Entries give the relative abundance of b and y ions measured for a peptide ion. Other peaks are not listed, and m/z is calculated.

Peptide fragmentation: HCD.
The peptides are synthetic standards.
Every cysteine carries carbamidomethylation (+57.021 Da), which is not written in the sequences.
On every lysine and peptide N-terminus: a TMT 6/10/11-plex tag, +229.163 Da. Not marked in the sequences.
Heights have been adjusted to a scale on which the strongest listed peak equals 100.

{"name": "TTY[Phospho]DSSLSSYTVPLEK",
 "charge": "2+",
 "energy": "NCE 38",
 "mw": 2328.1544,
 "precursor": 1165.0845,
 "mass_to_charge": [331.218, 376.276, 432.266, 505.318, 618.402, 675.295, 715.455, 790.322, 814.524, 877.354, 915.571, 964.386, 1077.470, 1252.699, 1365.783, 1414.598, 1515.645, 1539.847, 1614.714],
 "ab": [9, 31, 6, 16, 3, 2, 100, 19, 9, 3, 6, 4, 6, 4, 2, 2, 2, 2, 2],
 "ion": ["b1+", "y1+", "b2+", "y2+", "y3+", "b3+", "y4+", "b4+", "y5+", "b5+", "y6+", "b6+", "b7+", "y9+", "y10+", "b10+", "b11+", "y12+", "b12+"]}

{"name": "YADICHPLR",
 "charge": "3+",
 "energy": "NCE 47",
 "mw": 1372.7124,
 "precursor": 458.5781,
 "mass_to_charge": [175.119, 193.132, 261.661, 288.203, 385.256, 393.234, 464.271, 522.315, 579.298, 682.345, 692.382],
 "ab": [57, 2, 2, 9, 49, 28, 20, 8, 100, 3, 5],
 "ion": ["y1+", "y3++", "y4++", "y2+", "y3+", "b1+", "b2+", "y4+", "b3+", "y5+", "b4+"]}

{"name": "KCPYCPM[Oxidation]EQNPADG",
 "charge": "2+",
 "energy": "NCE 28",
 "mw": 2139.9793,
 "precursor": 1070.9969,
 "mass_to_charge": [262.103, 359.156, 473.199, 587.428, 601.258, 706.350, 747.459, 770.872, 834.901, 891.922, 940.449, 974.388, 975.967, 1007.575, 1033.481, 1134.419, 1167.605, 1394.535, 1411.694, 1540.736, 1668.795, 1782.838],
 "ab": [1, 32, 9, 10, 2, 4, 8, 10, 24, 100, 5, 12, 20, 11, 58, 3, 19, 2, 2, 2, 2, 3],
 "ion": ["y3+", "y4+", "y5+", "b1+", "y6+", "b7++", "b2+", "b8++", "b9++", "b10++", "b11++", "y9+", "b12++", "b4+", "b13++", "y10+", "b5+", "y12+", "b7+", "b8+", "b9+", "b10+"]}

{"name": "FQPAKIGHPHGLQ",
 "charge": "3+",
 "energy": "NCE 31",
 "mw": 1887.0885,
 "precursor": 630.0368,
 "mass_to_charge": [147.076, 260.160, 317.182, 377.239, 454.241, 505.297, 515.826, 551.294, 600.879, 608.362, 669.408, 692.407, 717.935, 745.374, 786.464, 814.975, 858.458, 871.517],
 "ab": [8, 1, 2, 6, 6, 7, 8, 30, 18, 1, 100, 4, 3, 1, 7, 1, 2, 1],
 "ion": ["y1+", "y2+", "y3+", "b1+", "y4+", "b2+", "b5++", "y5+", "b7++", "y9++", "b8++", "y11++", "b9++", "y7+", "b10++", "b11++", "y8+", "b12++"]}